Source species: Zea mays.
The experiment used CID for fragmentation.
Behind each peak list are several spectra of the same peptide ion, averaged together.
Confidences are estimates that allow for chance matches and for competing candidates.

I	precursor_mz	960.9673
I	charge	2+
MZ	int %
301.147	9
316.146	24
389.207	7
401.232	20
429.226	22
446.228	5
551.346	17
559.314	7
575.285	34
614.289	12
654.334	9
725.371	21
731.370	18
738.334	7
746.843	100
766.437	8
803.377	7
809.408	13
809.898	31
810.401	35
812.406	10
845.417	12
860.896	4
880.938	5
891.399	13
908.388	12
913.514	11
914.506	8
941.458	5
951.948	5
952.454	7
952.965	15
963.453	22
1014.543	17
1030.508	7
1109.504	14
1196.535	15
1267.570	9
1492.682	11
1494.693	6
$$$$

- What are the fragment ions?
  389.207 = y3 | 575.285 = y4 | 731.370 = y6 | 891.399 = y7 | 1109.504 = y9 | 1196.535 = y10 | 1267.570 = y11 | 1492.682 = y13 | 746.843 = y13(2+) | 803.377 = y14(2+) | 860.896 = y15(2+) | 316.146 = b3 | 429.226 = b4 | 654.334 = b6 | 725.371 = b7 | 812.406 = b8 | 1030.508 = b10 | 738.334 = y13-NH3(2+) | 941.458 = b9-H2O | 401.232 = a4 | 951.948 = prec-H2O(2+) | 952.454 = prec-H2O(2+) M+1 | 952.965 = prec-H2O(2+) M+2

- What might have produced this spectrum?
  LSDLPQASFAC(cam)GVWVDR
Confidence: 99%
Not ruled out: nothing close

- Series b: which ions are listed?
  b3, b4, b6, b7, b8 and b10.

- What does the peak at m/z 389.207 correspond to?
  m/z 389.207 is due to y3, that is, the last 3 residues (VDR), charge 1+.

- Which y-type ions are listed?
  y3, y4, y6, y7, y9, y10, y11, y13, y14 and y15.

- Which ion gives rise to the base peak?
  The identity of the m/z 746.843 peak is y13(2+): the last 13 residues (PQASFACGVWVDR), charge 2+.